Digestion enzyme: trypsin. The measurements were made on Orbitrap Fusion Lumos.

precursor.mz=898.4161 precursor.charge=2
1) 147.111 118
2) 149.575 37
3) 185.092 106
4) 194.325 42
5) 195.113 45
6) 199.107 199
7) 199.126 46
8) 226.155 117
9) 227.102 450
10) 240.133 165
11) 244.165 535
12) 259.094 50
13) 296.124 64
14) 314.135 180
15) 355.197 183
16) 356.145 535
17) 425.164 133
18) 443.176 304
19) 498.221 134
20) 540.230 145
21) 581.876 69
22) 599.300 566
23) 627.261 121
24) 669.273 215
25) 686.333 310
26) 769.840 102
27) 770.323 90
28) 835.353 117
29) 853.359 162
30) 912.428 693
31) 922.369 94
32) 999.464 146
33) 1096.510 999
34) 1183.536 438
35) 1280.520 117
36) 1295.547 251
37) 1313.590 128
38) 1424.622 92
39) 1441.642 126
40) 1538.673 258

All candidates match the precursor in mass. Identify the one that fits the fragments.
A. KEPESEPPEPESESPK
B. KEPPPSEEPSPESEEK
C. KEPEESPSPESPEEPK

Choose C, KEPEESPSPESPEEPK.

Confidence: very high
Assignments: 1096.510 [y10], 912.428 [y8], 599.300 [y5], 244.165 [y2], 356.145 [internal EPE], 227.102 [internal EP], 1183.536 [y11], 686.333 [y6], 443.176 [internal PEES], 1538.673 [y14], 1295.547 [y12-NH3], 669.273 [internal PESPEE], 199.107 [internal EP-CO], 355.197 [b3], 314.135 [internal ESP], 240.133 [b2-H2O], 999.464 [y9], 540.230 [internal PEESP], 498.221 [internal PSPES], 1441.642 [y13], 627.261 [internal PEESPS], 147.111 [y1], 226.155 [y2-H2O], 185.092 [internal SP], 769.840 [y14^2], 1424.622 [y13-NH3], 296.124 [internal ESP-H2O], 259.094 [internal EE]